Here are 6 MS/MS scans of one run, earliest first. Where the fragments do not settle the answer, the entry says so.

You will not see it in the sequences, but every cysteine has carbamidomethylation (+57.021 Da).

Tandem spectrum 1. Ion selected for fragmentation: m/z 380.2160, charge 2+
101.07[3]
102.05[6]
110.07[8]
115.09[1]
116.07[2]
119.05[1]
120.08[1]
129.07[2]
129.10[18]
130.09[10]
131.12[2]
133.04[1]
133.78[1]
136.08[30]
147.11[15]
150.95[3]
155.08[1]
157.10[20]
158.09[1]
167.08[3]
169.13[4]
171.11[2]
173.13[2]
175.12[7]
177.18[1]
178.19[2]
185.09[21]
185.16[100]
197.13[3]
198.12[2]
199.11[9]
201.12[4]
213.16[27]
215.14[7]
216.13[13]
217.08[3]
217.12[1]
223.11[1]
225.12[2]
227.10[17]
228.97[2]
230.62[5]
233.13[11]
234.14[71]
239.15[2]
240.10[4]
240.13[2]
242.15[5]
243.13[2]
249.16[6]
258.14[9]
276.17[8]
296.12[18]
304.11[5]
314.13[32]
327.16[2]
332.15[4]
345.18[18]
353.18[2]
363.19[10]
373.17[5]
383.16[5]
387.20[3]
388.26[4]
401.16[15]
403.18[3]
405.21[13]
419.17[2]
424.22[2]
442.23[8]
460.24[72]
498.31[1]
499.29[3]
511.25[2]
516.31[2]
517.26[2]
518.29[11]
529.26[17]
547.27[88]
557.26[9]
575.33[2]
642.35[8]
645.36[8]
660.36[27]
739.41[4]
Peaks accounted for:
147.11	y1
234.14	y2
363.19	y3
460.24	y4
230.62	y4^2+
547.27	y5
660.36	y6
213.16	b2
129.10	y1-H2O
130.09	y1-NH3
216.13	y2-H2O
217.12	y2-NH3
345.18	y3-H2O
442.23	y4-H2O
529.26	y5-H2O
642.35	y6-H2O
185.16	a2
157.10	int(SP-CO)
167.08	int(SP-H2O)
173.13	int(LS-CO)
185.09	int(SP)
199.11	int(PE-CO)
201.12	int(LS)
217.08	int(ES)
227.10	int(PE)
296.12	int(SPE-H2O)
314.13	int(SPE)
401.16	int(SPES)
102.05	imm E
Proposed peptide: VLSPESK
Estimated confidence: very likely, 95%
Close rivals: none

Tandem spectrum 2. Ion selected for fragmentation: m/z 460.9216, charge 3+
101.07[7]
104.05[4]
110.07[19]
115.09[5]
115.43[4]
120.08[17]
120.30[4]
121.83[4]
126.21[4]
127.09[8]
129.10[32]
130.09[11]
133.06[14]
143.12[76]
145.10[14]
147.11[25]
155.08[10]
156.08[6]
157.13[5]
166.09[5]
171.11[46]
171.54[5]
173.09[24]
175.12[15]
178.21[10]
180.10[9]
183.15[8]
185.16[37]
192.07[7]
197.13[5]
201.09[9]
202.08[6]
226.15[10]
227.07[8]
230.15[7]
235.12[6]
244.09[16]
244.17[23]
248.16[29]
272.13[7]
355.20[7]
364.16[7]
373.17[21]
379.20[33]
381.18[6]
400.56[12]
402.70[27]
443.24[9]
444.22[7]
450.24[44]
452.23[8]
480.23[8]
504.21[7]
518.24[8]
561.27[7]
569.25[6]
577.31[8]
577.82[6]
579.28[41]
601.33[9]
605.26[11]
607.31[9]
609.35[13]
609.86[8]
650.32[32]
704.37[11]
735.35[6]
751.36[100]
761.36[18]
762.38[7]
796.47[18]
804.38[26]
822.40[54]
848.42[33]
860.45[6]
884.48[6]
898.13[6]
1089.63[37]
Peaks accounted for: -
Proposed peptide: unknown

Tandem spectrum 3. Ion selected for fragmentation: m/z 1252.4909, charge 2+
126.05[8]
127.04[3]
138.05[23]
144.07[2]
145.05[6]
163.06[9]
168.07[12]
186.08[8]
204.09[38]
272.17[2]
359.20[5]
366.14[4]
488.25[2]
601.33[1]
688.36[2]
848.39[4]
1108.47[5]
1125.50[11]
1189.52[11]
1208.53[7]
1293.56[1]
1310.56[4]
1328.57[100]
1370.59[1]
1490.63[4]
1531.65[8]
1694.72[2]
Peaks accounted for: -
Proposed peptide: unassigned

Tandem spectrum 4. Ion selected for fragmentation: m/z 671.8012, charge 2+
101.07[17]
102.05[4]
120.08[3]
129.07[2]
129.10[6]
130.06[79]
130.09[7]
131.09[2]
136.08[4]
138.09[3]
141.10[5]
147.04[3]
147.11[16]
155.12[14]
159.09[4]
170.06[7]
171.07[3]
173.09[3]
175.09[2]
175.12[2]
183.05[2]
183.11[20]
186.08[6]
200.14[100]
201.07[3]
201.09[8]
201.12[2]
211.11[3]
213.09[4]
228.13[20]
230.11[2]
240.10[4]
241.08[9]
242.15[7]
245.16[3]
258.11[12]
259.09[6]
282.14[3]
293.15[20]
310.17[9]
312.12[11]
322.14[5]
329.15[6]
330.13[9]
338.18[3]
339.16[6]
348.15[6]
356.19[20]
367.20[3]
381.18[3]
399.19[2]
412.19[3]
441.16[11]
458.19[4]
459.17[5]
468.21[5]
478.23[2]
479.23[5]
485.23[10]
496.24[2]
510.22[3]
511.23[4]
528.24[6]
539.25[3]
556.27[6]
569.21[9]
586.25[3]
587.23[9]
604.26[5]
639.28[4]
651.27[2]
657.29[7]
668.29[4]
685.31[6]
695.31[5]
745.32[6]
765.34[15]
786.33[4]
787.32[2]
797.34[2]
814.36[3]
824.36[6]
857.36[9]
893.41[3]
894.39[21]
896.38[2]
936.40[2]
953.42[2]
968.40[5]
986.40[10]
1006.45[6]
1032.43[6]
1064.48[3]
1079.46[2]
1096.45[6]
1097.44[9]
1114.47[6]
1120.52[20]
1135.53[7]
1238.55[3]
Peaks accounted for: -
Proposed peptide: none found

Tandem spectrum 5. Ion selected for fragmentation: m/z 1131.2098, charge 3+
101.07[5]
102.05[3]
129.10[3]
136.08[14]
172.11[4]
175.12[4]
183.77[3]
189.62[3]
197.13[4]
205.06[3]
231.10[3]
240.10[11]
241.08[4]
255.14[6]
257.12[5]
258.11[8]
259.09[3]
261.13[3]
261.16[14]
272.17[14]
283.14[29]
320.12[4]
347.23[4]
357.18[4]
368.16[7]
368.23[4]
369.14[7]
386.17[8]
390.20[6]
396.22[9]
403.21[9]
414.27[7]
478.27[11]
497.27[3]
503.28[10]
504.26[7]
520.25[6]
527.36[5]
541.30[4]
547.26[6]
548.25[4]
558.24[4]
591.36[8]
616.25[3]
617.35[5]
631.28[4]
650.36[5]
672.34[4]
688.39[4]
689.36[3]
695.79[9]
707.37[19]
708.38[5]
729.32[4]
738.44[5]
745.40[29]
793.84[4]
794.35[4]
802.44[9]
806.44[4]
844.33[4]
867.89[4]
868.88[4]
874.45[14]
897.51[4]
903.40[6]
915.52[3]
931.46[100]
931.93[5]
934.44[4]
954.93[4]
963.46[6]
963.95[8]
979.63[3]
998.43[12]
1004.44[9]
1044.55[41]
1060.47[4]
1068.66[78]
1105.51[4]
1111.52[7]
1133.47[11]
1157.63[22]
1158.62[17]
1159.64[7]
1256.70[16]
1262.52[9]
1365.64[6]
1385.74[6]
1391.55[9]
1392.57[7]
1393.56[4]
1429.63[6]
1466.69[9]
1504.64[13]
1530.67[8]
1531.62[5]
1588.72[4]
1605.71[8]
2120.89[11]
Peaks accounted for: -
Proposed peptide: unknown

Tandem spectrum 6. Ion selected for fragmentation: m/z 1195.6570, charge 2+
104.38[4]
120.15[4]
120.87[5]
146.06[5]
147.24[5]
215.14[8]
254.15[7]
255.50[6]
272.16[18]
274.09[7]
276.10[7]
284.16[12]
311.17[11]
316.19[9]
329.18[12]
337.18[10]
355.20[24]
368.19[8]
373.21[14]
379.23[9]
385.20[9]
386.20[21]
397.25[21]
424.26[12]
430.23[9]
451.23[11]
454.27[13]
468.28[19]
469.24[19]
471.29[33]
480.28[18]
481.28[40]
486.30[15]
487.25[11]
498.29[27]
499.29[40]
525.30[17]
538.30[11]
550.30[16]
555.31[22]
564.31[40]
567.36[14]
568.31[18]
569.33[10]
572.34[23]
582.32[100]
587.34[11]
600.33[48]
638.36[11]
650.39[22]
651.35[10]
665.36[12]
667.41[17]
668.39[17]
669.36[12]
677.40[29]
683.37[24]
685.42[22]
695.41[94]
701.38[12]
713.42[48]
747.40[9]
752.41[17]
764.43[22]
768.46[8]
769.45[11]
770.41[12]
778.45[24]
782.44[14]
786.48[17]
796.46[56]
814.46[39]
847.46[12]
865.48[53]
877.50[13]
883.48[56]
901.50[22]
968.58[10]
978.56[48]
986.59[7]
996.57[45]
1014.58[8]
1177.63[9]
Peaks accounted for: -
Proposed peptide: unidentified

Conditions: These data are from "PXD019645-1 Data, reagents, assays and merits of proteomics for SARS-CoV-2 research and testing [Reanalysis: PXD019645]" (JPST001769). The peptides result from digestion with trypsin. Mass spectrometer used: Orbitrap Fusion Lumos.